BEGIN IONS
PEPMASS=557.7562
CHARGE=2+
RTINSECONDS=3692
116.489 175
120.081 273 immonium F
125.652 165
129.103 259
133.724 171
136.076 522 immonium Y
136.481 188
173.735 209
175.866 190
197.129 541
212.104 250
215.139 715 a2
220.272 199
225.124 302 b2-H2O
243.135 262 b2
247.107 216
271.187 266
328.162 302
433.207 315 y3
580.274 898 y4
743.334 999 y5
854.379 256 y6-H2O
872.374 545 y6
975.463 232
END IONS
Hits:
#1 ELEYFREE: 99%
Mass error: -0.0 ppm
Matched intensity: 60%
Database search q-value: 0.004
Termini: one end was not made by the enzyme
Residues whose order the peaks leave open: E1-L2, R6-E8

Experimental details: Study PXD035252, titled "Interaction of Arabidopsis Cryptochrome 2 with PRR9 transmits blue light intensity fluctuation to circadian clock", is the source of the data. Sample organism: Arabidopsis thaliana. Sample details: genotype: PRR9:PRR9-GFP transgenic; material: seedlings; treatment: blue light 40 µmol m-2 s-1; time: 5 h blue light from ZT0 (ZT5); medium: MS medium with 3% sucrose; extract: GFP-Trap immunoprecipitation of PRR9-GFP, on-bead trypsin digest. The proteins had been digested by trypsin. The instrument in this experiment was Orbitrap Fusion Lumos; ions were fragmented by HCD.